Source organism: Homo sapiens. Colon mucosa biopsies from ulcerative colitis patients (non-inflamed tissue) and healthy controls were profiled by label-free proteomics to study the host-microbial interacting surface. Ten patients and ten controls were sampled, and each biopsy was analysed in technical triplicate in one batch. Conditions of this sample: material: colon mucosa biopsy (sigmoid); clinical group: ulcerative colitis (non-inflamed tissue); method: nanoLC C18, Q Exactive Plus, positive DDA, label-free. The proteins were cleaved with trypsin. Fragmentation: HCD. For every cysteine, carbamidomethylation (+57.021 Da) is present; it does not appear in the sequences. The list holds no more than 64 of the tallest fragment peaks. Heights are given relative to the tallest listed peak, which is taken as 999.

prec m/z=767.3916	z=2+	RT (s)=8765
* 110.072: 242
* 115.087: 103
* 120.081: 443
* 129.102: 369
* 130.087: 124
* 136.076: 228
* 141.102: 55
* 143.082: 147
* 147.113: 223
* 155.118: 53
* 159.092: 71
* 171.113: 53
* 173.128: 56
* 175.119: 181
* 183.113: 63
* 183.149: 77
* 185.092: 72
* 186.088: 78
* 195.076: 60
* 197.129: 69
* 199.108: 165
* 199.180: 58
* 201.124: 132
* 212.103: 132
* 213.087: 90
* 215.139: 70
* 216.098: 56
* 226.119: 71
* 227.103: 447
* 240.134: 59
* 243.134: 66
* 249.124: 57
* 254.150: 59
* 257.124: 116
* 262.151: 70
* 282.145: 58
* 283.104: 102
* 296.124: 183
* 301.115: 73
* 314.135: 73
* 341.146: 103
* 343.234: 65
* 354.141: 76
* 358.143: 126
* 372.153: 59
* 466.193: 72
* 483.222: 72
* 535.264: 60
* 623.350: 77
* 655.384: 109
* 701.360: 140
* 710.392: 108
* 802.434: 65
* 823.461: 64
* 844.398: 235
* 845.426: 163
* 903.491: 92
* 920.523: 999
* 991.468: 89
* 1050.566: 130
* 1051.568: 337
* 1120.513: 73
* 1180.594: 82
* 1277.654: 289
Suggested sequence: AANPEMPLSFTISR
Reliability: 99%
Mods: none; Elemental formula: C67H108N18O21S; Calculated monoisotopic mass: 1532.7657 Da; Precursor mass error: +1.9 ppm; Bond coverage: 10 of 13; Source protein: Lysophospholipase D GDPD3 (GDPD3, Q7L5L3); Species: Homo sapiens; Order taken from the database: F10-I12
Peaks accounted for: y8 = 920.523, imm. F = 120.081, y9 = 1051.568, y11 = 1277.654, y1 = 175.119, b2 = 143.082, internal PEM = 358.143, b3 = 257.124, y6 = 710.392, a2 = 115.087, internal NPE = 341.146, y8-17 = 903.491, y10 = 1180.594, y5 = 623.350, b5 = 483.222, b5-17 = 466.193, y2 = 262.151, y7 = 823.461